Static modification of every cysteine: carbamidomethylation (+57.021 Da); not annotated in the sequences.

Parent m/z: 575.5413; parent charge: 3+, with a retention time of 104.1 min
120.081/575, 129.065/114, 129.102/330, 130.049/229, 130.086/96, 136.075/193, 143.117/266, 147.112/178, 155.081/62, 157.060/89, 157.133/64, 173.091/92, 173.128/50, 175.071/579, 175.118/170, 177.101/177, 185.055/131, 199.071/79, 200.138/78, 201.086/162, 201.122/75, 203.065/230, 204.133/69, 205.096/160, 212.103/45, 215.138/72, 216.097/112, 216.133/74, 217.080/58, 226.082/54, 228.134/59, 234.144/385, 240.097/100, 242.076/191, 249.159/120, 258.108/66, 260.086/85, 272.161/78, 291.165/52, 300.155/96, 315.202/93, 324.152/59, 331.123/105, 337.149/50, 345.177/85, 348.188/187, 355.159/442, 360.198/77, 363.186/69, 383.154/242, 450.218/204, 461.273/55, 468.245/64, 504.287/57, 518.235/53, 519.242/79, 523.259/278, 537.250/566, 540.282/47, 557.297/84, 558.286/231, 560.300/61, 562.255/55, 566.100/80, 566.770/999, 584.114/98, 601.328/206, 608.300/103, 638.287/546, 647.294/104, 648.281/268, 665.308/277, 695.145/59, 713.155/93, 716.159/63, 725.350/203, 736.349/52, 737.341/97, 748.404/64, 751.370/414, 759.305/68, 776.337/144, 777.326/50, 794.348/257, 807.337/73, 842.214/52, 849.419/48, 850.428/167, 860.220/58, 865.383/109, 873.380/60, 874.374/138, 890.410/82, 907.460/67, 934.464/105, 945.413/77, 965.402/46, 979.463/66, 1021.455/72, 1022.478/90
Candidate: DSGAEAEFAEQSSESK with an iron(III) ion in place of three protons (+52.911 Da); the site is not settled 0.90
Measured neutral mass: 1723.602 Da
Peak annotations:
ion	m/z
Imm-F	120.081
y1-H2O	129.102
y1-NH3	130.086
y1	147.112
y3-H2O^2	173.091
a2	175.071
b2-H2O	185.055
b2	203.065
internal SGA	216.097
y2-H2O	216.133
y2	234.144
b3-H2O	242.076
b3	260.086
y6-H2O^2	324.152
b4	331.123
y3-H2O	345.177
y3	363.186
y4	450.218
y5-H2O	519.242
y5	537.250
b6-H2O	566.100
b6	584.114
y6-H2O	647.294
y6-NH3	648.281
y6	665.308
b7-H2O	695.145
b7	713.155
y7-H2O	776.337
y7-NH3	777.326
y7	794.348
b8-H2O	842.214
b8	860.220
y8	865.383

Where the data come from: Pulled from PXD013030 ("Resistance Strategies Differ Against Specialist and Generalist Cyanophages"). Protease: trypsin. The peptide ions were fragmented by HCD; the mass spectrometer was Q Exactive.